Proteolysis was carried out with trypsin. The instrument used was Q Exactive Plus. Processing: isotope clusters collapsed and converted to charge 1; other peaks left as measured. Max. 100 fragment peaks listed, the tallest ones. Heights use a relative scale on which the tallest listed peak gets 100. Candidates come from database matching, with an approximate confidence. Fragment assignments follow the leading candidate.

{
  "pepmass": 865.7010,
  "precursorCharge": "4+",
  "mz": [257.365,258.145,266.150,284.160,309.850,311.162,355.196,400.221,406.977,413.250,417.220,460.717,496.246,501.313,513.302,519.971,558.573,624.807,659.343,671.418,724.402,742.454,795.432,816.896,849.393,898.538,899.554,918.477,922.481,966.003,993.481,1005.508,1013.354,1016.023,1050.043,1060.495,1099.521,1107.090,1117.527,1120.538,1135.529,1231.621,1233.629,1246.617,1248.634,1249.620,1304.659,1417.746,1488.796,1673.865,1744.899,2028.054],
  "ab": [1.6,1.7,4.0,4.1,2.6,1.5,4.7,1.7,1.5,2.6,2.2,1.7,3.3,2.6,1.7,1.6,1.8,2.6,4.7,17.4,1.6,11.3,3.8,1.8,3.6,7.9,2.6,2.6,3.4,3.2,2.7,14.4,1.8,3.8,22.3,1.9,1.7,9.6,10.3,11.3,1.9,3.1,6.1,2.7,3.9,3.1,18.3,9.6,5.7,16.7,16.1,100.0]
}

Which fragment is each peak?
internal-SGI = 258.145, internal-PSV-H2O = 266.150, internal-PSV = 284.160, internal-APSV = 355.196, y3 = 417.220, y5 = 659.343, b8 = 849.393, y7 = 918.477, y17²⁺ = 922.481, y18²⁺ = 966.003, y8 = 1005.508, y20²⁺ = 1050.043, b11-H2O = 1060.495, b12-H2O = 1117.527, y9 = 1120.538, b12 = 1135.529, y10 = 1233.629, b13 = 1248.634, y11 = 1304.659, y12 = 1417.746, y13 = 1488.796, y15 = 1673.865, y16 = 1744.899, y19 = 2028.054

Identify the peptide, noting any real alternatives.
TTMSDSLLAASGIIAPSVAGQALALDSMKLEQNR
Confidence: 99%

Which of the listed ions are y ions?
y3, y5, y7, y8, y9, y10, y11, y12, y13, y15, y16, y17, y18, y19 and y20.

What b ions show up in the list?
b8, b12 and b13.